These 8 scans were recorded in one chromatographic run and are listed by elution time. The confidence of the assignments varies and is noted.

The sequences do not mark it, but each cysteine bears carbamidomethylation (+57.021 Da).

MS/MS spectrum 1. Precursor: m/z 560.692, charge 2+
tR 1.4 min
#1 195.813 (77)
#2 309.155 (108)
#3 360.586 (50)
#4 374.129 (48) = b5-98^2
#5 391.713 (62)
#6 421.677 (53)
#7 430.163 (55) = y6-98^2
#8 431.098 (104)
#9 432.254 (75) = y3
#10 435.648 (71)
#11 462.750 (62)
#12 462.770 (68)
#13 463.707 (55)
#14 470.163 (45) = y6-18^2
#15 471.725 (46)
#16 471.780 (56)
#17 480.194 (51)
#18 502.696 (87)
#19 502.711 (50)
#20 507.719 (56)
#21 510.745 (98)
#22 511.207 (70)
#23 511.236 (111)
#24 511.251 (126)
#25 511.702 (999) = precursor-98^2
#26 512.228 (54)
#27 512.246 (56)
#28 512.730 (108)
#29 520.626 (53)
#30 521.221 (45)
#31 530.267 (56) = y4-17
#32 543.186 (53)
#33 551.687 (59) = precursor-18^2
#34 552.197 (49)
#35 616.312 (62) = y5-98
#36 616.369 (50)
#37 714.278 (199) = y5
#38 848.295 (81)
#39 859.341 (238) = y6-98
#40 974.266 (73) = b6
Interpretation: YY[+79.9663]S[+79.9663]DREK
Estimated confidence: fairly high, 85%
Other possibilities: Y[+79.9663]YS[+79.9663]DREK, very low, 10%
The peaks do not settle the modification site.
Mods: phosphorylation on Y2 and phosphorylation on S3 | Elemental formula: C42H63N11O21P2 | Calculated monoisotopic mass: 1119.3675 Da | Order taken from the database: Y1-Y2, S3-D4, R5-E6

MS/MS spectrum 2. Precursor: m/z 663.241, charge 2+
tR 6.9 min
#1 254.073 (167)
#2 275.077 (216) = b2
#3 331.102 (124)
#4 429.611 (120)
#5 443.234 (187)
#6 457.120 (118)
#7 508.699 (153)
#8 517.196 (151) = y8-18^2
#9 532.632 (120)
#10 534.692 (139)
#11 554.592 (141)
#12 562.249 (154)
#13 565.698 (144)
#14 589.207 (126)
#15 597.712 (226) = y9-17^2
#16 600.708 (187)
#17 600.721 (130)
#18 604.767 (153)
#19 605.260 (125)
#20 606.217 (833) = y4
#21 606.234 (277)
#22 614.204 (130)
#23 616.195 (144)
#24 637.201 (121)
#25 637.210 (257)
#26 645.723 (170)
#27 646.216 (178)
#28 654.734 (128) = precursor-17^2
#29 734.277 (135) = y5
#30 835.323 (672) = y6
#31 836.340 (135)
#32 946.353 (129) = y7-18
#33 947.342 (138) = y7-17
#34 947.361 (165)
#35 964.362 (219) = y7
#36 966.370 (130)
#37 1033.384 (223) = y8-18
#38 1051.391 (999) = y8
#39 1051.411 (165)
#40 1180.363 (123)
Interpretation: NCSETQY[+79.9663]ESK
Estimated confidence: high, 99%
Mods: phosphorylation on Y7 | Elemental formula: C49H77N14O25PS | Calculated monoisotopic mass: 1324.4643 Da | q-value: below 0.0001 | Order taken from the database: N1-C2, Y7-K10

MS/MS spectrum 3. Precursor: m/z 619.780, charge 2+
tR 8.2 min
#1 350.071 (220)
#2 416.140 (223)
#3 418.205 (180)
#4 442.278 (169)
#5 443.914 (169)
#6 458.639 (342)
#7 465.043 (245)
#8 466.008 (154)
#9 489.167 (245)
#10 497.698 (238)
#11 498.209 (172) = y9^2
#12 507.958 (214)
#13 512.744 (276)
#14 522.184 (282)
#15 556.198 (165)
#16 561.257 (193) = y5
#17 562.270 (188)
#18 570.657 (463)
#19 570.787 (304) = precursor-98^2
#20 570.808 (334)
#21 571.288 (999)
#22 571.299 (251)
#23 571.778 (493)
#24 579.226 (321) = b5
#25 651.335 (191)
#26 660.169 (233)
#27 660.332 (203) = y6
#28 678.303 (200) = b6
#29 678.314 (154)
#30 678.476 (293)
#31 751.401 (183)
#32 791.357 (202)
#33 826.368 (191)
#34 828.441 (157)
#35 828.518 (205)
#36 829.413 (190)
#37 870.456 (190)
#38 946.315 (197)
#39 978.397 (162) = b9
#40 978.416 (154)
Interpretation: SRS[+79.9663]PAVNGENK
Estimated confidence: medium, 80%
Other possibilities: S[+79.9663]RSPAVNGENK, very low, 10%
The peaks do not settle the modification site.

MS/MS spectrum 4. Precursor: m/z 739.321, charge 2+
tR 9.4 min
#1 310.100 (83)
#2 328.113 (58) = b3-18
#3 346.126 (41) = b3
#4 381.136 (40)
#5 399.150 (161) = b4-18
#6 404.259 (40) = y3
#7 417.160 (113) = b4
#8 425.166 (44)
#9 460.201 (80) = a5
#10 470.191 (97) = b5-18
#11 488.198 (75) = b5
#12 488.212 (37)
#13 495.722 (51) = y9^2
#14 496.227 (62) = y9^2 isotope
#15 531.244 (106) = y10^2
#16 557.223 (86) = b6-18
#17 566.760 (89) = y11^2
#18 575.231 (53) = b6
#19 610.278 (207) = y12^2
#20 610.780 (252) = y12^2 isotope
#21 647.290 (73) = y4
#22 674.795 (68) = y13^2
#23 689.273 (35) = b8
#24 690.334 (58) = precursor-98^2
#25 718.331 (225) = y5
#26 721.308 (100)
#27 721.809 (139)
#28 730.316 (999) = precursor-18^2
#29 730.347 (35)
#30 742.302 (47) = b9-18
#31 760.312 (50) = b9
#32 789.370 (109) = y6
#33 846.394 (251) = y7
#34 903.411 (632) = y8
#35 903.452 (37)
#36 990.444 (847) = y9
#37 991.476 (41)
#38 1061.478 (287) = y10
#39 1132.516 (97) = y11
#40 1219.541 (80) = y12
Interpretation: EESAASGGAAY[+79.9663]TKR
Estimated confidence: high, 99%
Mods: phosphorylation on Y11 | Elemental formula: C57H93N18O26P | Calculated monoisotopic mass: 1476.6246 Da | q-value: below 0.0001 | Order taken from the database: T12-R14

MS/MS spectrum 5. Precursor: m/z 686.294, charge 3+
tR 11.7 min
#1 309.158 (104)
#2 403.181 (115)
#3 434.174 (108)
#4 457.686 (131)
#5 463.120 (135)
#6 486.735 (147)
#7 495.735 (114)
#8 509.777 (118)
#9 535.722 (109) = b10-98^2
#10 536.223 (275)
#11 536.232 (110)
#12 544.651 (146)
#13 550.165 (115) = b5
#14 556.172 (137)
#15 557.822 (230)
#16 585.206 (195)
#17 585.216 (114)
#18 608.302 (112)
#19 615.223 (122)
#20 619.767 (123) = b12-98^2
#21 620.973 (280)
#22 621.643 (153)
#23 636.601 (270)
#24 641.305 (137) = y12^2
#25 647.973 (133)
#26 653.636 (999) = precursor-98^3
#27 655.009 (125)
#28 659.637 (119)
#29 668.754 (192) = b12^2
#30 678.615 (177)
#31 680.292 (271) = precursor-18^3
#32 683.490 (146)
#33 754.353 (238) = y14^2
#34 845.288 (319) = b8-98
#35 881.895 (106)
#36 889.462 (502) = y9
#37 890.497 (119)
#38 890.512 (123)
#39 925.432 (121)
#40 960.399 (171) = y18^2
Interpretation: HASSS[+79.9663]PES[+79.9663]PKPAPAPGSHR
Estimated confidence: low, 55%
Other possibilities: HAS[+79.9663]SSPES[+79.9663]PKPAPAPGSHR, very low, 20%; HASS[+79.9663]SPES[+79.9663]PKPAPAPGSHR, very low, 15%
The peaks do not settle the modification site.

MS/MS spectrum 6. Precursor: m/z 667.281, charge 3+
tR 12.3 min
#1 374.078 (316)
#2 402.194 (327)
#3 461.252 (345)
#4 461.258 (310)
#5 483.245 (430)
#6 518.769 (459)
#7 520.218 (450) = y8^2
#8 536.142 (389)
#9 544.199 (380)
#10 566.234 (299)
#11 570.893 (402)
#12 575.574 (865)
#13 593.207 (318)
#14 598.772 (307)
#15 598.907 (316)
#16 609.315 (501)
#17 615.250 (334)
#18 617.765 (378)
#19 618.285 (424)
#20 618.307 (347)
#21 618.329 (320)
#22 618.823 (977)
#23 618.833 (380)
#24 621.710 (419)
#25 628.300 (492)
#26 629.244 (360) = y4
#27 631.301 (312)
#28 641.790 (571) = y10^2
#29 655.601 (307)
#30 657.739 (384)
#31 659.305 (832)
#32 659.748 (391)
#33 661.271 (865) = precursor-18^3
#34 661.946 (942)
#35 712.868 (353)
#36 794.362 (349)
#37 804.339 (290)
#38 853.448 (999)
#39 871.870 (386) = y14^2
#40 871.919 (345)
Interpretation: QESDEESRPQNANY[+79.9663]PR
Estimated confidence: fairly high, 90%
Mods: phosphorylation on Y14 | Elemental formula: C77H119N26O35P | Calculated monoisotopic mass: 1998.8069 Da | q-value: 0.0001 | Order taken from the database: Q1-E2, S3-E6, S7-R8, P9-A12, N13-R16

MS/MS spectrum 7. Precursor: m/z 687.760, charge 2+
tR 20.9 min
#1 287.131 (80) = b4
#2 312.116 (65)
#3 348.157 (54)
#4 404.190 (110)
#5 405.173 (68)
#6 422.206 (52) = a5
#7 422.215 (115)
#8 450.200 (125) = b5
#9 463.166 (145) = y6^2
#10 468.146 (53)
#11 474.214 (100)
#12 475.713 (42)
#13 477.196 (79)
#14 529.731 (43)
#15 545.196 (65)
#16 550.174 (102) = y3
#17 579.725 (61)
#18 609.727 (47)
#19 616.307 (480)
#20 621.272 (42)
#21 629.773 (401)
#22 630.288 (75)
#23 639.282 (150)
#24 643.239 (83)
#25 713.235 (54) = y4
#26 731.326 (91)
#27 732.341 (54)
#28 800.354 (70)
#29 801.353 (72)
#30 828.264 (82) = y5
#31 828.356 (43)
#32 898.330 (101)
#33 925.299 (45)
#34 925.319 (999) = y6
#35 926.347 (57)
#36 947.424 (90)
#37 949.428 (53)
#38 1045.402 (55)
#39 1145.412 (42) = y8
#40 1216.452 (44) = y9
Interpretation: SAAGYPDYY[+79.9663]CK
Estimated confidence: fairly high, 90%
Other possibilities: SAAGYPDY[+79.9663]YCK, very low, 10%
The peaks do not settle the modification site.
Mods: phosphorylation on Y9 | Elemental formula: C58H80N13O22PS | Calculated monoisotopic mass: 1373.4999 Da | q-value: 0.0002 | Order taken from the database: S1-A2, Y9-K11

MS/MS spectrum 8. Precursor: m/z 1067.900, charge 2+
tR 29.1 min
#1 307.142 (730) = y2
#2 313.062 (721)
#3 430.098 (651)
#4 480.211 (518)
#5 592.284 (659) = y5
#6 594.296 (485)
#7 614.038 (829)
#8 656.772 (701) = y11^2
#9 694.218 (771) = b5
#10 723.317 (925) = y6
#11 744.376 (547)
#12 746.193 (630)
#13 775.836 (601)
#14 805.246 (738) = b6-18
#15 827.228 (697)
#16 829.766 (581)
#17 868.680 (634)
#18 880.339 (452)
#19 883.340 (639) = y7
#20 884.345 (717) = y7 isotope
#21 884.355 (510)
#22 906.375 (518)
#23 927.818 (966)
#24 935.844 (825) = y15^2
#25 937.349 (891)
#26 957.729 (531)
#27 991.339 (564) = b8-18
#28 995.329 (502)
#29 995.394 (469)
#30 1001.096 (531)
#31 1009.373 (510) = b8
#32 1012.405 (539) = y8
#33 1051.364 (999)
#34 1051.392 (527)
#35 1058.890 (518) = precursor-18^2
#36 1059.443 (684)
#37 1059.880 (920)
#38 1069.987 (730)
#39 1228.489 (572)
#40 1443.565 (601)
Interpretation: TYADY[+79.9663]ESVNECMEGVCK
Estimated confidence: fairly high, 90%
Other possibilities: TYADYES[+79.9663]VNECMEGVCK, very low, 5%
The peaks do not settle the modification site.
Mods: phosphorylation on Y5 | Elemental formula: C84H128N21O36PS3 | Calculated monoisotopic mass: 2133.7731 Da | Order taken from the database: T1-Y2, A3-Y5, S7-V8, E13-V15, C16-K17

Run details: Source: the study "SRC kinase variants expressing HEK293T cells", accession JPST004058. The sample derives from Homo sapiens. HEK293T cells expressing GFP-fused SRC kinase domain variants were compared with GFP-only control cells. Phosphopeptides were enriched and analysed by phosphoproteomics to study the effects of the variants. The sample: strain: HEK293T; material: cell lysate; extract: TiO2 phosphopeptide enrichment. For digestion, trypsin was used.